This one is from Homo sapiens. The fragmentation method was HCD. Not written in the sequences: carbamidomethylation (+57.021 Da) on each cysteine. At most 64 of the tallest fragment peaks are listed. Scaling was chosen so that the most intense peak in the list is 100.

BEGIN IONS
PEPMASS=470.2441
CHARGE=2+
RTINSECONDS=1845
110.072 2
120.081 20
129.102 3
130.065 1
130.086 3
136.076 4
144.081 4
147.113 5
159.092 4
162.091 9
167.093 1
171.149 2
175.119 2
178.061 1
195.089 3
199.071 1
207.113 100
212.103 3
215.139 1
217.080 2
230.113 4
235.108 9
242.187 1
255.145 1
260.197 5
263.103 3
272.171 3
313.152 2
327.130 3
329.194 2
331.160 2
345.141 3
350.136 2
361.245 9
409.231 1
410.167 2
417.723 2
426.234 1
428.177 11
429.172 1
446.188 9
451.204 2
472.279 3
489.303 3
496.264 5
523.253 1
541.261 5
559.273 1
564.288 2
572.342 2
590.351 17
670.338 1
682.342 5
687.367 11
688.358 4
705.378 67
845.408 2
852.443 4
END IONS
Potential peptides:
1) SFDTQTLK | 0.99
Modified residues: none
Share of listed intensity explained: 79%
Bond coverage: 7 of 7
Protein's organism: Homo sapiens
Peak identities: 120.081 -> imm(F), 129.102 -> y1-H2O, 130.086 -> y1-NH3, 147.113 -> y1, 199.071 -> int(DT-H2O), 207.113 -> a2, 212.103 -> int(TQ-H2O), 215.139 -> int(TL), 217.080 -> int(DT), 230.113 -> int(TQ), 235.108 -> b2, 242.187 -> y2-H2O, 260.197 -> y2, 263.103 -> int(FD), 313.152 -> int(TQT-H2O), 327.130 -> int(DTQ-H2O), 331.160 -> int(TQT), 345.141 -> int(DTQ), 350.136 -> b3, 361.245 -> y3, 417.723 -> y7-H2O^2+, 446.188 -> int(DTQT), 472.279 -> y4-NH3, 489.303 -> y4, 572.342 -> y5-H2O, 590.351 -> y5, 687.367 -> y6-H2O, 688.358 -> y6-NH3, 705.378 -> y6, 852.443 -> y7